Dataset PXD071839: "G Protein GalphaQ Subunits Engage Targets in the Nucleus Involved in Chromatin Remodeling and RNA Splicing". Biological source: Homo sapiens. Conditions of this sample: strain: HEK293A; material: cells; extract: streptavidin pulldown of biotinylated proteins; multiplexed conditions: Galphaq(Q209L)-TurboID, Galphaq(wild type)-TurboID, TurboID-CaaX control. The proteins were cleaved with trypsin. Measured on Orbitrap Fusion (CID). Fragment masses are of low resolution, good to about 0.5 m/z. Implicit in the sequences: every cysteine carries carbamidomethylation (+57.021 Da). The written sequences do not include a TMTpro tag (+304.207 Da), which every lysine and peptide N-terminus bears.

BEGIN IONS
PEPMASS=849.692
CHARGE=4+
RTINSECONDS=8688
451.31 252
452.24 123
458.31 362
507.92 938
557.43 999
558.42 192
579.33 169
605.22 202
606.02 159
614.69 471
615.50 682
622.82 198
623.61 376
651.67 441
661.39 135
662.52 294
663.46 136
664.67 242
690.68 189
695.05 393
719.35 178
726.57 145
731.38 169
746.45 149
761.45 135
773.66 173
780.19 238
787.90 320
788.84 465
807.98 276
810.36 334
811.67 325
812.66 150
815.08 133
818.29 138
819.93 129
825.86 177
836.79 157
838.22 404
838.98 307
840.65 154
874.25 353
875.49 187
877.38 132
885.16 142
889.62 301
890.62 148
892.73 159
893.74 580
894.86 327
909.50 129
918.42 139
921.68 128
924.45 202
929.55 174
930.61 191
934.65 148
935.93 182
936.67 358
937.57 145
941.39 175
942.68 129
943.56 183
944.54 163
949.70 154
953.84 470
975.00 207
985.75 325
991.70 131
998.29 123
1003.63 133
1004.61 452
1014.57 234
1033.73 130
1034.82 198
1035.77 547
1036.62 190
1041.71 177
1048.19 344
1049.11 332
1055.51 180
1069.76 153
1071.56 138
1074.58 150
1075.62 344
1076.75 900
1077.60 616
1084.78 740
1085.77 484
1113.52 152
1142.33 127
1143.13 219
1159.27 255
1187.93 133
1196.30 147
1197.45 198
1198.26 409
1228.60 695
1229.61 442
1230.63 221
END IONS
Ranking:
#1 NIAQIAVVMGSCTAGGAYVPAMADENIIVR - highly likely, 90%
Mods: only the fixed ones
Formula: C140[13C]7H244N38[15N]2O45S3
Calculated monoisotopic mass: 3394.7372 Da
Matched intensity: 22%
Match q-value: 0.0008
Protein's organism: Homo sapiens
Observed mass: 3394.739 Da
Residues whose order the peaks leave open: N1-Q4, I5-V7, A14-G15, G16-A17, Y18-V19, P20-M22, A23-R30
Interpreted peaks: 731.38 -> b4, 810.36 -> y15++, 874.25 -> y17++, 889.62 -> b15++, 924.45 -> y18++, 929.55 -> y8, 953.84 -> b17++, 1004.61 -> y19++, 1014.57 -> b7, 1048.19 -> y20++, 1076.75 -> y21++, 1084.78 -> b19++, 1113.52 -> b8 or y10-H2O, 1142.33 -> y22++, 1228.60 -> y11, 1229.61 -> y11 M+1